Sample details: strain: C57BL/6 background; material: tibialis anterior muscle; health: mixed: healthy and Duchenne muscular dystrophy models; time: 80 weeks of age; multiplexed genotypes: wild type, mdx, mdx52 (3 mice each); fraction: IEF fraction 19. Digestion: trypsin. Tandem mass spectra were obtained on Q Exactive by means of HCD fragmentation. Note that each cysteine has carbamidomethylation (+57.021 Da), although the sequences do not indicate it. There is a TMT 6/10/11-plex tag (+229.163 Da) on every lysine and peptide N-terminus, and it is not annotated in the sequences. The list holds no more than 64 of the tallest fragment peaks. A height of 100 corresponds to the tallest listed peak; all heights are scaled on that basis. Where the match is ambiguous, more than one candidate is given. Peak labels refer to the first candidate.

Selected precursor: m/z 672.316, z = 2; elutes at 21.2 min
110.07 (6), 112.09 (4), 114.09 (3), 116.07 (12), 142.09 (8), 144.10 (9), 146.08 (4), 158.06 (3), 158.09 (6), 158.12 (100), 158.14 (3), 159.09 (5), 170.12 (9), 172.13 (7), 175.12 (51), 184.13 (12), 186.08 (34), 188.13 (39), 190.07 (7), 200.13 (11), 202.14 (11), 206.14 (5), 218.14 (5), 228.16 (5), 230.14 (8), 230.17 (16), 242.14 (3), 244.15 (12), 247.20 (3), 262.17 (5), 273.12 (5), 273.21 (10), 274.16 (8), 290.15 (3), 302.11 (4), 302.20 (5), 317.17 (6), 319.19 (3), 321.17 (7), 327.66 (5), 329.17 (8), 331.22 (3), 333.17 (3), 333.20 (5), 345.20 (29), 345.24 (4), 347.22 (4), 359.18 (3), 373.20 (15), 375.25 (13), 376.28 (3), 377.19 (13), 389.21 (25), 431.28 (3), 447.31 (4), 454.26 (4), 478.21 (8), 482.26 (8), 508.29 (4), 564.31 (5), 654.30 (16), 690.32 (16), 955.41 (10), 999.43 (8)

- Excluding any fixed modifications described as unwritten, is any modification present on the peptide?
  No modification to report.

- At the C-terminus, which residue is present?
  R = arginine.

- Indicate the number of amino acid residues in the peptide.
  A total of 9 residues.

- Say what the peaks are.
  y1 +R 175.12, y2 +D 290.15, y3 +V 389.21, y5 +WD 690.32, y8 +HGD 999.43, b1 +D 345.20, b2 +H 482.26, b4 +GD 654.30, b4++ 327.66, b6 +WD 955.41, b6++ 478.21, y1-NH3 158.09, y2-NH3 273.12, a2 454.26, imm. H 110.07, imm. R-NH3 112.09, imm. W 159.09, cleaved tag 230.17

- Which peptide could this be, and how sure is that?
  1) DHGDWDVDR, high, 99%

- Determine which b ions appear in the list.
  b1, b2, b4 and b6.

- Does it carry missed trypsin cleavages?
  Count: 0.

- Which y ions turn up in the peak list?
  y1, y2, y3, y5 and y8.